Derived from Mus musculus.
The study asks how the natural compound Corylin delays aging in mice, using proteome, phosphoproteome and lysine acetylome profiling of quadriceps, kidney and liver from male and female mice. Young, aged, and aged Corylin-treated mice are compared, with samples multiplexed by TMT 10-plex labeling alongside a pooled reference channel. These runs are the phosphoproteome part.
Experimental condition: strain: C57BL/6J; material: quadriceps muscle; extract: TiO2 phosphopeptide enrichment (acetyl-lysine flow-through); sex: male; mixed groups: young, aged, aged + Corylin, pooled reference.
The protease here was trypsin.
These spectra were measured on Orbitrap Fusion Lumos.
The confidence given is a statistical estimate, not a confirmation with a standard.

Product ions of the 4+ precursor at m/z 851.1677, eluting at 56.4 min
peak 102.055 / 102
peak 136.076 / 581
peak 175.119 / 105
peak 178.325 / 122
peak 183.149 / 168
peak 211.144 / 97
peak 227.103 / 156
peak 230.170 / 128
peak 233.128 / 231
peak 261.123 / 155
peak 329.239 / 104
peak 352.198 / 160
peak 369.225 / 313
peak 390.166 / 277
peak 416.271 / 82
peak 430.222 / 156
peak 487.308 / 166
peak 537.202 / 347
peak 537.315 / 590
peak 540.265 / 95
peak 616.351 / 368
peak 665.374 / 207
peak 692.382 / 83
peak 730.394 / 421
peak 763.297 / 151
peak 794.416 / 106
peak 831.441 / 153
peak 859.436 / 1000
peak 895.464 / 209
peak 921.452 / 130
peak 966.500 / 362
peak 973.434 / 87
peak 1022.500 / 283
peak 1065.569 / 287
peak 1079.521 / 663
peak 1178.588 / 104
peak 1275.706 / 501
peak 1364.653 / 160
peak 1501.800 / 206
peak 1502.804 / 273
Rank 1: [TMT6plex]-VSAENEYGVGEPYEM[Oxidation]PEPIVATEQPAPPR
Certainty: 0.99
Lower-ranked matches: -
Modified residues: a TMT 6/10/11-plex tag on the N-terminus and oxidation on M15
Molecular formula: C147[13C]4H230N35[15N]O51S
Calculated monoisotopic mass: 3400.6336 Da
Precursor error: +2.4 ppm
Explained intensity: 93%
Cleavages seen: 20 of 28
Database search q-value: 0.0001
Source protein: Titin (Ttn, A2ASS6)
Residues: 30311-30339
Taxon: Mus musculus
Neutral mass: 3400.642 Da
Stretches of unproven order: G10-E11, P12-M15, P16-E17, P18-I19, P25-A26
Ions assigned:
* 102.055 = Imm-E
* 136.076 = Imm-Y
* 175.119 = y1
* 183.149 = internal-PI-CO
* 211.144 = internal-PI
* 227.103 = internal-EP
* 230.170 = tag ion
* 233.128 = internal-PY-CO
* 261.123 = internal-PY
* 329.239 = b1
* 352.198 = y3-NH3
* 369.225 = y3
* 390.166 = internal-EPY
* 416.271 = b2
* 487.308 = b3
* 537.202 = internal-PYEM[Oxidation]
* 537.315 = y5
* 616.351 = b4
* 665.374 = y6
* 730.394 = b5
* 763.297 = internal-PYEM[Oxidation]PE
* 794.416 = y7
* 831.441 = a6
* 859.436 = b6
* 895.464 = y8
* 966.500 = y9
* 1022.500 = b7
* 1065.569 = y10
* 1079.521 = b8
* 1178.588 = b9
* 1275.706 = y12
* 1364.653 = b11
* 1501.800 = y14
* 1502.804 = y14 iso1